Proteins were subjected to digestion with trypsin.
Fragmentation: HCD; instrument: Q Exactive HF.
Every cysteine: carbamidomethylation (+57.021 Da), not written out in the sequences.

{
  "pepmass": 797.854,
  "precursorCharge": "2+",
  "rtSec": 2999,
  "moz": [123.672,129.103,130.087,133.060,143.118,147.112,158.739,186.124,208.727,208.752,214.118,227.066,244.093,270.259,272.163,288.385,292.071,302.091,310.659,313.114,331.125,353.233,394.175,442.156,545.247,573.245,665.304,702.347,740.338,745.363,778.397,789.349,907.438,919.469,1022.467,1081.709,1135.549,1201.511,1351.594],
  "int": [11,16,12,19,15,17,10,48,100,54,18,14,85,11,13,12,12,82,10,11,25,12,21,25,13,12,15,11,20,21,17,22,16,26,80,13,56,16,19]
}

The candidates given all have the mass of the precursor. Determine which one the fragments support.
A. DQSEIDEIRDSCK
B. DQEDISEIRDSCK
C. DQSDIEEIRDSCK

Option A. Series b and y, matched ions: 13 for A, 9 for B and 10 for C.

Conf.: near certain, 99%
Ions assigned: 129.10 = y1-18; 130.09 = y1-17; 147.11 = y1; 227.07 = b2-17; 244.09 = b2; 313.11 = b3-18; 331.13 = b3; 394.18 = y3; 442.16 = b4-18; 573.25 = b5; 665.30 = y5; 740.34 = y12(2+); 778.40 = y6; 789.35 = p-17(2+); 907.44 = y7; 1022.47 = y8; 1135.55 = y9; 1201.51 = b10; 1351.59 = y11